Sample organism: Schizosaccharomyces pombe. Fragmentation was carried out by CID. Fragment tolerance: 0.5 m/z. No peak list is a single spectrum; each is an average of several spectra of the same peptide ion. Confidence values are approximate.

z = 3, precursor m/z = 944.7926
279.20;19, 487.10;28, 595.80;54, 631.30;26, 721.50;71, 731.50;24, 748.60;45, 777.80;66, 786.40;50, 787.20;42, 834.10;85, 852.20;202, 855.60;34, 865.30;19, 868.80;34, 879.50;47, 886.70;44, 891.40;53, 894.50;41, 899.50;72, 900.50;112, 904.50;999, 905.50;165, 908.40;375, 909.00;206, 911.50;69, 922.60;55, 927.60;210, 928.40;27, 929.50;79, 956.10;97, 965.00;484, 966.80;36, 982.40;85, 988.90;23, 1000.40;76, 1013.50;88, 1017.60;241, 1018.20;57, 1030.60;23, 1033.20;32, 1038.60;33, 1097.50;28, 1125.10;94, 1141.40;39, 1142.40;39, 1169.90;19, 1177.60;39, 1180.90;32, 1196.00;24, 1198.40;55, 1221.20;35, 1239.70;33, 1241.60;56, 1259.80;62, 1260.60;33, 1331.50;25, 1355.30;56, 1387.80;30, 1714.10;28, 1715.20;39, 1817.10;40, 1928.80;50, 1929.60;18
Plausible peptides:
1. VTTNGPSETISEDIEEILPSLESSER, 90%
Modifications: none
Formula: C118H194N30O50
Calculated monoisotopic mass: 2831.3560 Da
Bonds covered: 8 of 25
Protein: ADP-ribosylation factor guanine nucleotide-exchange factor sec72 (sec72, Q9P7V5)
Taxon: Schizosaccharomyces pombe
Order not fixed by the main ion series: V1-G5, P6-E8, T9-D13, I14-E15, S20-R26
Identified fragments:
- y8, 904.50
- y9, 1017.60
- y11, 1259.80
- y21(2+), 1180.90
- b8, 786.40
- b13, 1331.50
- b16(2+), 852.20
- b17(2+), 908.40
- b18(2+), 965.00
- b19(2+), 1013.50
- y11-H2O, 1241.60
- b10-H2O, 982.40
- b17-H2O(2+), 899.50
- b18-H2O(2+), 956.10
- y8 13C, 905.50